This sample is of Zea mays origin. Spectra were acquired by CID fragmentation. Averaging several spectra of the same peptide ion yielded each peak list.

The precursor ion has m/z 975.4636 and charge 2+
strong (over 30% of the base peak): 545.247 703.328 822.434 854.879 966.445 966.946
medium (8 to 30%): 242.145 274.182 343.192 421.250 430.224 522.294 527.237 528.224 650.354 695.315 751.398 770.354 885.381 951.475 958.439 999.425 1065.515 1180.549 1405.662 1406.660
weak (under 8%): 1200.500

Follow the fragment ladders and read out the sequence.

Charge 2+ and m/z 975.4636 put the neutral mass of the precursor at 1948.913 Da.

The y series goes from the C-terminus, and its starting value is water plus a proton (19.018):
y2 274.182: +255.164 = a gap that could be R + V
y3 421.250: +147.068 = F
y4 522.294: +101.044 = T
y5 650.354: +128.060 = Q
y6 751.398: +101.044 = T
y7 822.434: +71.036 = A
y8 951.475: +129.041 = E
y9 1065.515: +114.040 = N
y10 1180.549: +115.034 = D
y12 1405.662: +225.113 = a gap that could be P + Q
Mass difference, last y ion to MH+: 544.26 = a gap, left open

For the b series, read from the N-terminus and start from a proton (1.007):
b2 242.145: +241.138 = a gap that could be L/I + Q
b3 343.192: +101.047 = T
b4 430.224: +87.032 = S
b5 545.247: +115.023 = D
b7 770.354: +225.107 = a gap that could be P + Q
b8 885.381: +115.027 = D
b9 999.425: +114.044 = N

Reading, N- to C-terminus: <241.138>TSD<225.107>DNEATQTF<255.164> (unresolved stretches are given as masses).

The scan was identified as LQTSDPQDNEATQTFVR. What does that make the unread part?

Gap 241.138 -> LQ (241.143)
Gap 225.107 -> PQ (225.111)
Gap 255.164 -> VR (255.170)
Calculated mass 1948.913 Da; observed 1948.913 Da.

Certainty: 99%
Identified fragments: b5 at 545.247, parent-NH3++ at 966.946, y12++ at 703.328, y15++ at 854.879, parent-H2O++ at 966.445, y7 at 822.434, y6 at 751.398, y12 isotope at 1406.660, y12 at 1405.662, y5 at 650.354, b2 at 242.145, b5-H2O at 527.237, y9 at 1065.515, y4 at 522.294, y3 at 421.250, b3 at 343.192, b7 at 770.354, y8 at 951.475, b5-NH3 at 528.224, b4 at 430.224, y10 at 1180.549, y2 at 274.182, b8 at 885.381, b9 at 999.425